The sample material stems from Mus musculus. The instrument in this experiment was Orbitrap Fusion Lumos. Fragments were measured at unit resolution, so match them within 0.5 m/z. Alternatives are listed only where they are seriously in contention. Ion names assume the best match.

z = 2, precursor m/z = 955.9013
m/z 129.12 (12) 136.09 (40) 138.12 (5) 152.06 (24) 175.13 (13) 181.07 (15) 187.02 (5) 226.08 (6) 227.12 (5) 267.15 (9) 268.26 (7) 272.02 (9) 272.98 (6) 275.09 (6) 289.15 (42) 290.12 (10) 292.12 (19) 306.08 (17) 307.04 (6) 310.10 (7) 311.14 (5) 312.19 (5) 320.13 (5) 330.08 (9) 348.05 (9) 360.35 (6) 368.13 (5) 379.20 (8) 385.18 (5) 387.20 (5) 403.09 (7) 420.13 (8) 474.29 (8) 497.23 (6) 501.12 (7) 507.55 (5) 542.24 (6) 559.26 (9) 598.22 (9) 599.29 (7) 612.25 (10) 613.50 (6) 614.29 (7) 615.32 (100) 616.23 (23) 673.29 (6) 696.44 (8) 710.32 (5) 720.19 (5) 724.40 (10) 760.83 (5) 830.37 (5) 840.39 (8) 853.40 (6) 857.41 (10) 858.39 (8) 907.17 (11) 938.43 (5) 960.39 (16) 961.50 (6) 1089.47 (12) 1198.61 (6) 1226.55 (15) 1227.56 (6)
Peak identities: 175.13 is y1 +R, 289.15 is y2 +N, 615.32 is y5 +PND, 960.39 is y8 +TED, 1089.47 is y9 +E, 1226.55 is y10 +H, 292.12 is b2 +YQ, 501.12 is y4-NH3, 598.22 is y5-NH3, 275.09 is b2-NH3, 474.29 is b4-H3PO4, 724.40 is b6-H3PO4, 853.40 is b7-H3PO4, 542.24 is b9-H3PO4++, 1198.61 is b10-H3PO4, 907.17 is p-H3PO4++, 616.23 is y5 isotope, 961.50 is y8 isotope, 1227.56 is y10 isotope
Best match: YQLS[Phospho]IHETEDPNDNR
Probability: 0.99
Calculated monoisotopic mass: 1909.7844 Da
Bonds covered: 7 of 14
Protein: Sodium/potassium-transporting ATPase subunit alpha-3 (Atp1a3, Q6PIC6)
Organism: Mus musculus
Order not shown by the fragments: Y1-Q2, L3-I5, T8-D10, P11-D13